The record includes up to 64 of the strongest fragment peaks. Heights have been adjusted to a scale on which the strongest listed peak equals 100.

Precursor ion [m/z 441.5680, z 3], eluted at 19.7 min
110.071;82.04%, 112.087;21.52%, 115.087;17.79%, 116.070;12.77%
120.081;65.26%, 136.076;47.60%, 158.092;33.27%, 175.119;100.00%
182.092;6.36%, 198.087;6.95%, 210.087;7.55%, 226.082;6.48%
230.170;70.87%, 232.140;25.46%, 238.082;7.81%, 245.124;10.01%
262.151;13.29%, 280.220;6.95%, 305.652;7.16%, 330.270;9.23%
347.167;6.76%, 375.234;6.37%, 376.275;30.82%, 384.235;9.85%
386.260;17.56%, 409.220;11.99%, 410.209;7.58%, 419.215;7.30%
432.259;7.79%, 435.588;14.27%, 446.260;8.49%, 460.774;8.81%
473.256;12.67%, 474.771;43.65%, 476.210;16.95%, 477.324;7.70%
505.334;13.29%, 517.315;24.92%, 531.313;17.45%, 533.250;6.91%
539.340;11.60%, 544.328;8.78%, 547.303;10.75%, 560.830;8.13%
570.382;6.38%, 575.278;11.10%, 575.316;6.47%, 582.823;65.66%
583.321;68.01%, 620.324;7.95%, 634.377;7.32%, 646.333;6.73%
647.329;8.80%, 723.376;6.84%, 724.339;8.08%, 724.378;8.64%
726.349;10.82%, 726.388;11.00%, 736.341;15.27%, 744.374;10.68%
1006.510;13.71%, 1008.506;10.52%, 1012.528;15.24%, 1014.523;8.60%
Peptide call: FK[TMT6plex]ENVEDGR [very high, 99%]
PTMs: a TMT 6/10/11-plex tag on K2
Elemental formula: C54[13C]4H92N15[15N]O19
Theoretical neutral mass: 1321.6829 Da
Error: -0.6 ppm
Bond coverage: 7 of 8
Protein's organism: Mus musculus
Neutral mass: 1321.682 Da
Order not shown by the fragments: F1-K2
Matched peaks: 112.087 (R-NH3 immonium), 120.081 (F immonium), 158.092 (y_1-NH3), 175.119 (y_1), 230.170 (cleaved tag), 232.140 (y_2), 347.167 (y_3), 476.210 (y_4), 505.334 (b_2), 575.278 (y_5), 634.377 (b_3)

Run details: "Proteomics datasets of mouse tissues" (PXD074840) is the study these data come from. The origin of the sample is Mus musculus. Sample conditions: strain: C57BL/6N; sex: male and female mixed in TMT set. Enzyme used for proteolysis: trypsin. Setup: Orbitrap Exploris 240, HCD.